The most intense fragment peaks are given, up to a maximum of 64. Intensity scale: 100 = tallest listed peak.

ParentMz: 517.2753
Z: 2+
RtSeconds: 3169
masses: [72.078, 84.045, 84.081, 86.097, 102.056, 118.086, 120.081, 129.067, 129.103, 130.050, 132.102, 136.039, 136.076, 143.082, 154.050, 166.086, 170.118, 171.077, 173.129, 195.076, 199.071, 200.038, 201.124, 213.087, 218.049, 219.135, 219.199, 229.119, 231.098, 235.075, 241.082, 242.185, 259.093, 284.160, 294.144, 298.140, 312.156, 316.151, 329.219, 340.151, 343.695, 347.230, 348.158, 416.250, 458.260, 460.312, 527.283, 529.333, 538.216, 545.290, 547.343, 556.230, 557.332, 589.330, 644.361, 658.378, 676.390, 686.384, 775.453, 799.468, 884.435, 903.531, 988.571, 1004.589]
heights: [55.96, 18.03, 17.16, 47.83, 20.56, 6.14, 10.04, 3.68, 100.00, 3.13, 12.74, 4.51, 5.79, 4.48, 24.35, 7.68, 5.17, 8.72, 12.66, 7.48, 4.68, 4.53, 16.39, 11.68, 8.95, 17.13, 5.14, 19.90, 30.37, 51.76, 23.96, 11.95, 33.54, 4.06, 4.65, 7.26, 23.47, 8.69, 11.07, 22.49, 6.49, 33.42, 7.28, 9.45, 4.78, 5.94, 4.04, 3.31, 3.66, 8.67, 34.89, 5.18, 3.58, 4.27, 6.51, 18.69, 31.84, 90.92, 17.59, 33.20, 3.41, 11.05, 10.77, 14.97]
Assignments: y1 +I = 132.10, y2 +S = 219.14, y3 +K = 347.23, y4 +L = 460.31, y5 +S = 547.34, y6 +E = 676.39, y7 +V = 775.45, b2 +EE = 259.09, y2-H2O = 201.12, y3-H2O = 329.22, y5-H2O = 529.33, y6-H2O = 658.38, b2-H2O = 241.08, b3-H2O = 340.15, b5-H2O = 556.23, b8-H2O = 884.44, a1 = 102.06, a2 = 231.10, int(EV) = 229.12, int(LK) = 242.19, int(VES-H2O) = 298.14, int(VES) = 316.15, int(SLKS) = 416.25, int(ESLK) = 458.26, E-H2O immonium = 84.05, K-NH3 immonium = 84.08, L/I immonium = 86.10
Peptide matches: {"EEVESLKSI": "firm, 99%"}
Mods: none; Theoretical neutral mass: 1032.5339 Da; Bonds covered: 7 of 8; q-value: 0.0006; Observed mass: 1032.536 Da; Stretches of unproven order: none

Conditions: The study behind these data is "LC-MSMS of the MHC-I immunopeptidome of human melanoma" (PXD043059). Taxonomy: Homo sapiens. Sample conditions: extract: MHC class I immunoprecipitated peptides. No digest: the peptides were measured without adding a protease. Spectra were acquired on orbitrap.